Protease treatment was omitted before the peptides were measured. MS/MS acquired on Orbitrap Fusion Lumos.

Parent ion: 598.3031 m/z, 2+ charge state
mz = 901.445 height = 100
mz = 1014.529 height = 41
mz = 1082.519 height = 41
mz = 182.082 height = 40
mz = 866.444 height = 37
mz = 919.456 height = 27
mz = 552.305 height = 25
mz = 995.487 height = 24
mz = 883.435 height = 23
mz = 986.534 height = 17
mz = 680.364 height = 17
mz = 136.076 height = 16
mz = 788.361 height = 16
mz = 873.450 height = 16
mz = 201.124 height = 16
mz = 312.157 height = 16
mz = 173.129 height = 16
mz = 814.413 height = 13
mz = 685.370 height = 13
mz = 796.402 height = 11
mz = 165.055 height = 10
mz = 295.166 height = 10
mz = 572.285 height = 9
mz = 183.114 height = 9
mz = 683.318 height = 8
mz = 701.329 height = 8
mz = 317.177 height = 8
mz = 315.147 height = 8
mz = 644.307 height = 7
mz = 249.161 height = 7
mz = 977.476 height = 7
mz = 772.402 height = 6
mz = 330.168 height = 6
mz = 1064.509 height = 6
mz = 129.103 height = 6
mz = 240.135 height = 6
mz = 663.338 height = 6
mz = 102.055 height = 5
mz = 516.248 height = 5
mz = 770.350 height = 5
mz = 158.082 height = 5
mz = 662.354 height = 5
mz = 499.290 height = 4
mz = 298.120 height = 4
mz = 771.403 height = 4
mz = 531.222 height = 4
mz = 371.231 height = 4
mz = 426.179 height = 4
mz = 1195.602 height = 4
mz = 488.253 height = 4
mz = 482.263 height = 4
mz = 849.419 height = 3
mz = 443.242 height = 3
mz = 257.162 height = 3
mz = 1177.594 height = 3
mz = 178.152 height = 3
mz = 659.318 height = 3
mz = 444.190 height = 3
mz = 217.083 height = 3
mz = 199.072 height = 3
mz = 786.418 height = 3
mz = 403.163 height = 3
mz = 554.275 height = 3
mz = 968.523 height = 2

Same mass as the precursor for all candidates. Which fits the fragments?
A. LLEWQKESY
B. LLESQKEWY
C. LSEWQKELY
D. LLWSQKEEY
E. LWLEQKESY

Candidate C: LSEWQKELY.

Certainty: 0.99
Fragment annotation: 102.055 -> E immonium; 136.076 -> Y immonium; 173.129 -> a2; 182.082 -> y1; 183.114 -> b2-H2O; 199.072 -> SE-H2O internal; 201.124 -> b2; 217.083 -> SE internal; 257.162 -> QK internal; 295.166 -> y2; 312.157 -> b3-H2O; 315.147 -> WQ internal; 330.168 -> b3; 371.231 -> KEL internal; 403.163 -> SEW internal; 426.179 -> EWQ-H2O internal; 443.242 -> WQK internal; 444.190 -> EWQ internal; 488.253 -> a4; 499.290 -> QKEL internal; 516.248 -> b4; 531.222 -> SEWQ internal; 552.305 -> y4; 572.285 -> EWQK internal; 644.307 -> b5; 662.354 -> y5-H2O; 663.338 -> y5-NH3; 680.364 -> y5; 772.402 -> b6; 849.419 -> y6-NH3; 866.444 -> y6; 873.450 -> a7; 883.435 -> b7-H2O; 901.445 -> b7; 977.476 -> y7-H2O; 986.534 -> a8; 995.487 -> y7; 1014.529 -> b8; 1064.509 -> y8-H2O; 1082.519 -> y8; 1195.602 -> precursor